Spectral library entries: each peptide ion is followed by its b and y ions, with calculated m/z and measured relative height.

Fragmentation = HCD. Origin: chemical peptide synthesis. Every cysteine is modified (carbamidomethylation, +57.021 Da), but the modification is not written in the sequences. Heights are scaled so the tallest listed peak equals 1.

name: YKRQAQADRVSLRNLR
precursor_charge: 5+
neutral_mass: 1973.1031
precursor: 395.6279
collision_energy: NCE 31
Mz: [175.119,224.637,288.203,292.166,324.185,336.219,338.549,373.200,376.891,379.735,400.570,402.246,429.269,435.234,443.257,448.267,466.936,509.622,561.656,647.362]
RelativeIntensity: [1.00,0.04,0.14,0.04,0.06,0.04,0.64,0.05,0.09,0.38,0.57,0.23,0.32,0.11,0.66,0.10,0.46,0.40,0.07,0.27]
label: ["y1","b3++","y2","b2","b5++","y5++","y8+++","b9+++","y9+++","y6++","y10+++","y3","y7++","b11+++","y11+++","b3","y12+++","y13+++","y14+++","b5"]

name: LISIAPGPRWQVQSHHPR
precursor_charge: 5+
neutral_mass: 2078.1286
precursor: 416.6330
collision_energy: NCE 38
Mz: [175.119,205.119,227.175,272.172,273.648,314.207,392.200,409.231,476.585,495.592,546.290,633.322,714.374,742.885,761.380,791.411,860.449,988.507,1174.586]
RelativeIntensity: [1.00,0.06,0.47,0.92,0.10,0.35,0.11,0.45,0.03,0.02,0.23,0.37,0.05,0.14,0.20,0.03,0.08,0.02,0.02]
label: ["y1","y3++","b2","y2","y4++","b3","y9+++","y3","y11+++","y12+++","y4","y5","y11++","y12++","y6","y13++","y7","y8","y9"]

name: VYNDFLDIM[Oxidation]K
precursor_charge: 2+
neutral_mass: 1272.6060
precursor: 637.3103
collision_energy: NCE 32
Mz: [147.113,263.139,294.148,407.232,492.209,522.259,635.343,782.412,897.439,1011.482,1174.545]
RelativeIntensity: [0.12,0.60,0.69,0.46,0.15,0.65,0.49,0.47,0.40,1.00,0.20]
label: ["y1","b2","y2","y3","b4","y4","y5","y6","y7","y8","y9"]

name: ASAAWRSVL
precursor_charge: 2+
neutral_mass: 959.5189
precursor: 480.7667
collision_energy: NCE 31
Mz: [132.102,159.076,230.114,231.170,301.151,401.732,474.303,660.383,730.363,731.420,802.457,829.432,889.489]
RelativeIntensity: [0.29,0.37,0.12,0.02,0.03,0.04,0.16,0.90,0.11,1.00,0.98,0.13,0.22]
label: ["y1","b2","b3","y2","b4","y7++","y4","y5","b7","y6","y7","b8","y8"]

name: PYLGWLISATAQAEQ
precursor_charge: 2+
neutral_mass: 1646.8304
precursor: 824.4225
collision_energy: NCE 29
Mz: [147.076,261.123,276.119,347.156,374.207,431.229,475.215,546.252,617.308,647.299,730.392,805.369,843.476,930.508,1001.545,1102.593,1173.630,1301.689,1372.726,1387.722,1501.769]
RelativeIntensity: [1.00,0.18,0.24,0.17,0.15,0.13,0.14,0.12,0.38,0.09,0.63,0.13,0.52,0.10,0.10,0.12,0.08,0.07,0.11,0.04,0.07]
label: ["y1","b2","y2","y3","b3","b4","y4","y5","b5","y6","b6","y8","b7","b8","b9","b10","b11","b12","b13","y13","b14"]

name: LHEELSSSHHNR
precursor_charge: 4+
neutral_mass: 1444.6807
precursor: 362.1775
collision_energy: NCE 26
Mz: [175.119,213.614,251.150,282.143,289.162,325.660,369.176,380.193,412.692,426.221,509.235,563.280,622.320,650.312]
RelativeIntensity: [0.08,0.06,0.23,0.27,0.13,0.27,0.53,0.25,1.00,0.46,0.38,0.11,0.12,0.06]
label: ["y1","y3++","b2","y4++","y2","y5++","y6++","b3","y7++","y3","b4","y4","b5","y5"]

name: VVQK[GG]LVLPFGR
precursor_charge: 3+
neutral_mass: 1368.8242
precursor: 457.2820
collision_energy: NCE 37
Mz: [175.119,199.144,232.140,238.634,327.203,379.209,476.262,569.341,589.346,682.425,688.414,781.493,801.498]
RelativeIntensity: [0.11,0.11,0.06,0.14,0.08,0.20,1.00,0.03,0.25,0.08,0.10,0.03,0.06]
label: ["y1","b2","y2","y4++","b3","y3","y4","b4","y5","b5","y6","b6","y7"]